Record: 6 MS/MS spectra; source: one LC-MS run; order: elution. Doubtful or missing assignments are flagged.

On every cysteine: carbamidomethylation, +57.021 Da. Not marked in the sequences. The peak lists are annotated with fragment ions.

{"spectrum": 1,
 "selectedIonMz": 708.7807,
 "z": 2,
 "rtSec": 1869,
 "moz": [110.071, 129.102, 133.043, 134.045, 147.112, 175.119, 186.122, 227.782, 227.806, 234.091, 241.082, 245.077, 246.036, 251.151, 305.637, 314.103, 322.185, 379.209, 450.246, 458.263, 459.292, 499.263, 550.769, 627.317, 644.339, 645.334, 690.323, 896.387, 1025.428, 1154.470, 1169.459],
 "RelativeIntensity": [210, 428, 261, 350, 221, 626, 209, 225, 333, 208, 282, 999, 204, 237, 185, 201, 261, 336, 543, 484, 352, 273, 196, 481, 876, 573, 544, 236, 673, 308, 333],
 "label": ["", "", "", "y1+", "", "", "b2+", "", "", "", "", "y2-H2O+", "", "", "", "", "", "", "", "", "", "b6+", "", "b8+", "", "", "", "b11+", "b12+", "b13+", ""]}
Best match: KGQGGAGAGD[-18.0106]DEEED
ID confidence: 0.45
Not ruled out: KGQGGAGAGDD[-18.0106]EEED - 0.40; other - 0.15
From protein: Small ribosomal subunit protein uS4 (Rps9, Q6ZWN5); Species: Mus musculus

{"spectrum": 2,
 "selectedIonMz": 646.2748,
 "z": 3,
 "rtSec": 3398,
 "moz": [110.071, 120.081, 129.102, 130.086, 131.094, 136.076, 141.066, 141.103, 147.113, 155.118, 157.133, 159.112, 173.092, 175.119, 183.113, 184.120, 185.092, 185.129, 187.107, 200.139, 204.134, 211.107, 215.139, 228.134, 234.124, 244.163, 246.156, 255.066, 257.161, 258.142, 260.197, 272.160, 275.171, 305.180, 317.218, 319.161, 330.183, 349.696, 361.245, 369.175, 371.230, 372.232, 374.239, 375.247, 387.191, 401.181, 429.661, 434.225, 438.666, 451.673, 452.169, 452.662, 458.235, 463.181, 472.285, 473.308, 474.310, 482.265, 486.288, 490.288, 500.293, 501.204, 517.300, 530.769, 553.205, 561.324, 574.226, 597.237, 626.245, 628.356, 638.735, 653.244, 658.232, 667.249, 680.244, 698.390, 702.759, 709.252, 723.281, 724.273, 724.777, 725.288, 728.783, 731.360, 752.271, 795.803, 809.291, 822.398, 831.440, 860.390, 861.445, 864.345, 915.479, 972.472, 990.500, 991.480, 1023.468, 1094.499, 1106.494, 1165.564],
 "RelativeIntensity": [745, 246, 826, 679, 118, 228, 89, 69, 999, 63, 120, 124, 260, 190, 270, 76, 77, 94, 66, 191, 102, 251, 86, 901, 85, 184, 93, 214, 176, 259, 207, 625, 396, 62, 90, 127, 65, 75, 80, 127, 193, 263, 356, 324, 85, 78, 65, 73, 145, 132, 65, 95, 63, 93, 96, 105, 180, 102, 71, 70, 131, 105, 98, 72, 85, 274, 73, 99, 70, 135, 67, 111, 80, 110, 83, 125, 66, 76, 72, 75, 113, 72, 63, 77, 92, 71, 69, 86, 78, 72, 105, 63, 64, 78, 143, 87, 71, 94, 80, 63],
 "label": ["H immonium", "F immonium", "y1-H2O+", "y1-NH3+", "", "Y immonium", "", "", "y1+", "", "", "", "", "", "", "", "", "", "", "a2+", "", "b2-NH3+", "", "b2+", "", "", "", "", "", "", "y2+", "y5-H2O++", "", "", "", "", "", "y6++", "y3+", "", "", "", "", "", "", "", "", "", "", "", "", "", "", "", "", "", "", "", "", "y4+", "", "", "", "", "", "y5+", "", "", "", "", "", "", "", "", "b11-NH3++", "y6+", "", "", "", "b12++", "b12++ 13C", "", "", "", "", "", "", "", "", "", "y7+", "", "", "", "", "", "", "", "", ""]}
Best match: LNFSHGTHEYHAETIK plus an iron(III) ion in place of three protons (+52.911 Da), site not determined
ID confidence: 0.90
From protein: Pyruvate kinase PKM (Pkm, P52480); Species: Mus musculus

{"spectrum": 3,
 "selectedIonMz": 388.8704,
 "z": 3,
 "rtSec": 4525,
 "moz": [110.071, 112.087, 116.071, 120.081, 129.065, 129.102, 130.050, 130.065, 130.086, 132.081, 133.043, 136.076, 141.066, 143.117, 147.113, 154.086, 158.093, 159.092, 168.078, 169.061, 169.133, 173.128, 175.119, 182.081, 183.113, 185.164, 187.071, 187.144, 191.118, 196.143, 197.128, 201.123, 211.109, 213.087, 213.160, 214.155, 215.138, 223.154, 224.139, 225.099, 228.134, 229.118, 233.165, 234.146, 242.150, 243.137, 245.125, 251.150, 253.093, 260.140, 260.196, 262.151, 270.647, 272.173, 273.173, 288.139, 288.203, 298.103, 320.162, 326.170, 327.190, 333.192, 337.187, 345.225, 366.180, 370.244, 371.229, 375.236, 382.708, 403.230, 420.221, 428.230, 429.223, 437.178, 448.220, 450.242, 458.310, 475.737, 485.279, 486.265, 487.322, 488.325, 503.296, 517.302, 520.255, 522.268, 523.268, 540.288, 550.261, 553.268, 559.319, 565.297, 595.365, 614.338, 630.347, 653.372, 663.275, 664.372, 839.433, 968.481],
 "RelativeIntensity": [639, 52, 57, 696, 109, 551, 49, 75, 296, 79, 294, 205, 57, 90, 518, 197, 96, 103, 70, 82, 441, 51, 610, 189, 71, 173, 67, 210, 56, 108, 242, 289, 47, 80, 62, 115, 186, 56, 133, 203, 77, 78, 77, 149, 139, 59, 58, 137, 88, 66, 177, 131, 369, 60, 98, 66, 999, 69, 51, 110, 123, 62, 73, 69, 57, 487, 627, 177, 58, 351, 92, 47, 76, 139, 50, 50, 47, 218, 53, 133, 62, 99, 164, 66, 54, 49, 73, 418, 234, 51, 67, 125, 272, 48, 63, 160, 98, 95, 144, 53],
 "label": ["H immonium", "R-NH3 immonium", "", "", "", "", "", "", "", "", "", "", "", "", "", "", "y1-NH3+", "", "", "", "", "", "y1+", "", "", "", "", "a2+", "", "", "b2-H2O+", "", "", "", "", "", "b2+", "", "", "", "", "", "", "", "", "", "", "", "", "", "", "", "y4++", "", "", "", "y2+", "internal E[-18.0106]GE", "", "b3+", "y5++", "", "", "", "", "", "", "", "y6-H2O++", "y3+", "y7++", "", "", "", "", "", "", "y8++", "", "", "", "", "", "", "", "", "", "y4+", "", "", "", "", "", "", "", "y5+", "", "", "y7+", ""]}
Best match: TLE[-18.0106]GELHDLR
ID confidence: 0.80
Not ruled out: T[-18.0106]LEGELHDLR - 0.05
From protein: Prelamin-A/C (Lmna, P48678); Species: Mus musculus

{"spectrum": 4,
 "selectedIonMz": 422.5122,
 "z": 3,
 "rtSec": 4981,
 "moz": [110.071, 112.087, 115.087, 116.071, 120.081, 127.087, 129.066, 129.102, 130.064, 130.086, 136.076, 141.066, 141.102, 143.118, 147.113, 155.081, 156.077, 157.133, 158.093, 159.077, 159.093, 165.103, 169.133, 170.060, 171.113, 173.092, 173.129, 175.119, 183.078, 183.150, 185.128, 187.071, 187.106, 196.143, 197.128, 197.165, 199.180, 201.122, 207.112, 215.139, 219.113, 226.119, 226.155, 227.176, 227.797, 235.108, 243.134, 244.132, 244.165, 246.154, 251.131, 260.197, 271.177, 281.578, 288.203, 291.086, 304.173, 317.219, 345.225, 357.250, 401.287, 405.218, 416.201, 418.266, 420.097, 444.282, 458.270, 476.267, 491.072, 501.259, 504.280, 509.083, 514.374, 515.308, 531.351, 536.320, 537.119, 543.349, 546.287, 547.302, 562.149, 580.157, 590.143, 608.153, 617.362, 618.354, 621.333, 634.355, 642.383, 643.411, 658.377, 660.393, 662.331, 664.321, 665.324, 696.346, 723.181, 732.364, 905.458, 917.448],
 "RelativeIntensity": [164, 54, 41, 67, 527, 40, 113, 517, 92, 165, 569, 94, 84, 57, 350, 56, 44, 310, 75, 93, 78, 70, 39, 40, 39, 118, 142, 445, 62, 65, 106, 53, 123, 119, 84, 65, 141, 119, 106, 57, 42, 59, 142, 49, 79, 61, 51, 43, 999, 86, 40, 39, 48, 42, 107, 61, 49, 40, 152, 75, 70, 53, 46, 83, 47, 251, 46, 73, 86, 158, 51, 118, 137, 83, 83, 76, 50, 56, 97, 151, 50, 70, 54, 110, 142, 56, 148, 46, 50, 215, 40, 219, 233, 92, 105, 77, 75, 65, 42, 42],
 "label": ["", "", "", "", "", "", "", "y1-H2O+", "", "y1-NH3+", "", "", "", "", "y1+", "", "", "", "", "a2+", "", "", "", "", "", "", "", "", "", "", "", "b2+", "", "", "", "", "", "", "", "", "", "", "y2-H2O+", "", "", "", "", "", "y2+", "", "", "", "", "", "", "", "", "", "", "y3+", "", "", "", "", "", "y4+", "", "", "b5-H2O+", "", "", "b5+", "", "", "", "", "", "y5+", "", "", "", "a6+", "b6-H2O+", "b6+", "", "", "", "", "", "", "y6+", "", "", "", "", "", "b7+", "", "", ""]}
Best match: GEGPDVDVSLPK, carrying an iron(III) ion in place of three protons (+52.911 Da) at an undetermined site
ID confidence: 0.90
From protein: AHNAK nucleoprotein (Ahnak, E9Q616); Species: Mus musculus

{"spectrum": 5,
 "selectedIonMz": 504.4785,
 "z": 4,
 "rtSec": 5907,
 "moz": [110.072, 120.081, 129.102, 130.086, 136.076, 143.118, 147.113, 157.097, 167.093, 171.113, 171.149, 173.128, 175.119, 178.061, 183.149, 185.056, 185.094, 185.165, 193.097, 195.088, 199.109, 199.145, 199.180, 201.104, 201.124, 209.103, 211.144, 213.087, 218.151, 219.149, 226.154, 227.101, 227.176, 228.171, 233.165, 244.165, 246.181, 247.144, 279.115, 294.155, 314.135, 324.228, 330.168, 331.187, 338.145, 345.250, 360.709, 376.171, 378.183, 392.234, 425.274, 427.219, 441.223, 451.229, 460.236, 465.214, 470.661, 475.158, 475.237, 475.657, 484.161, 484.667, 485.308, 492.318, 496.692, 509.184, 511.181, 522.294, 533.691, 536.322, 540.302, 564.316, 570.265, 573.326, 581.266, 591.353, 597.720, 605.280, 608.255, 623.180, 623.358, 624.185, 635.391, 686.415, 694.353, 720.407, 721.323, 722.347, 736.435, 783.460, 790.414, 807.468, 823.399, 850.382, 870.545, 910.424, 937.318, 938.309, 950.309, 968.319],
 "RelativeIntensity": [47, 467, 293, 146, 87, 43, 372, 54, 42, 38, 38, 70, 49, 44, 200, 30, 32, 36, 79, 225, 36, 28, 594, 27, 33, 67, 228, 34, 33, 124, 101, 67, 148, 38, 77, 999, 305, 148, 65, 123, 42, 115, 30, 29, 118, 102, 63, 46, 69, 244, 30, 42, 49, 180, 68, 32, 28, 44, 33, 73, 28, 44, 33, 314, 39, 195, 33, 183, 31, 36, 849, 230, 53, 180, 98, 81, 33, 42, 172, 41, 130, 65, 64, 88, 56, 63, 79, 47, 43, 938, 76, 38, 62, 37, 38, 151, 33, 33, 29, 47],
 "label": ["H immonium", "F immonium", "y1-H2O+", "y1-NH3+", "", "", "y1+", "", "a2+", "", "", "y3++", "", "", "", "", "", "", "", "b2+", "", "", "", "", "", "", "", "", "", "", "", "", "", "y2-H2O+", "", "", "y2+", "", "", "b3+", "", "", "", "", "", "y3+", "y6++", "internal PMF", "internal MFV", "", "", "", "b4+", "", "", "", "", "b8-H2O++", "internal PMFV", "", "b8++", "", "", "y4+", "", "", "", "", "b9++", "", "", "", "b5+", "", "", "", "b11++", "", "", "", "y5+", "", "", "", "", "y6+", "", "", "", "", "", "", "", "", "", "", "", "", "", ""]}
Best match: GHVFEESQVAGTPMFVVK and an iron(III) ion in place of three protons (+52.911 Da), position not fixed by the fragments
ID confidence: 0.90
From protein: Elongation factor 2 (Eef2, P58252); Species: Mus musculus

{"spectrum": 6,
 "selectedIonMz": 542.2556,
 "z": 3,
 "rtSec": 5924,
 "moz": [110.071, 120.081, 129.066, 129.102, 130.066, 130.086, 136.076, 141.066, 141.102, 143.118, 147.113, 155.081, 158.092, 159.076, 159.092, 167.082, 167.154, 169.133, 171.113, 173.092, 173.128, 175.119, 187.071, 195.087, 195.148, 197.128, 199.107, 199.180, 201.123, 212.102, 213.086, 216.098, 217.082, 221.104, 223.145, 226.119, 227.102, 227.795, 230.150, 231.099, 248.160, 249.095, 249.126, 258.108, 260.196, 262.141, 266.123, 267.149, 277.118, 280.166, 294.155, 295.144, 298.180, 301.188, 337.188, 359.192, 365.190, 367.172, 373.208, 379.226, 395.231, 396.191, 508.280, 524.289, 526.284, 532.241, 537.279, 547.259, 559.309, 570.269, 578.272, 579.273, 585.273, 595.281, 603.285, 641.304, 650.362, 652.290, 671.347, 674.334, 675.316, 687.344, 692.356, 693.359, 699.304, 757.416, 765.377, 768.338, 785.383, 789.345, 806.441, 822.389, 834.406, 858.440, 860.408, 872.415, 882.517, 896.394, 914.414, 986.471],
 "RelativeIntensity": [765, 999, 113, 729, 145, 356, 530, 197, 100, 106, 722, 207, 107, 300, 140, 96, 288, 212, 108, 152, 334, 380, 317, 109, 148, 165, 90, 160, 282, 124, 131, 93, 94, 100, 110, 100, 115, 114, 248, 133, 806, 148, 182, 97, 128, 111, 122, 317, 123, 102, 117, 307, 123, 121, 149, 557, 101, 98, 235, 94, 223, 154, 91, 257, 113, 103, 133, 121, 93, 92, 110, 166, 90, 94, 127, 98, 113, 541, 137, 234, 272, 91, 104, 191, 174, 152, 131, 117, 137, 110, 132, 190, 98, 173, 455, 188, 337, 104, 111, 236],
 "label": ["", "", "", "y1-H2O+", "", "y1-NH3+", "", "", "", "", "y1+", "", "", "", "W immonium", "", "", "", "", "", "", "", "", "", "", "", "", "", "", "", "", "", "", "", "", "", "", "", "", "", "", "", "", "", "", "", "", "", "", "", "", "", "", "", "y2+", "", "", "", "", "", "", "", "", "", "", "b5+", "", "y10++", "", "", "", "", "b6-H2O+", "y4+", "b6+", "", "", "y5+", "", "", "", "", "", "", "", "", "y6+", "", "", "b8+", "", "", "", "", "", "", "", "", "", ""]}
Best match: MATEVAADALGEEW[+3.9949]K
ID confidence: 0.40
Not ruled out: other - 0.60

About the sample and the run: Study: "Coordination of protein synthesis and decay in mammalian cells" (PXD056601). The sample material stems from Mus musculus. The protein sample was treated with trypsin for digestion. Precursors were fragmented using HCD; instrument: Orbitrap Exploris 480.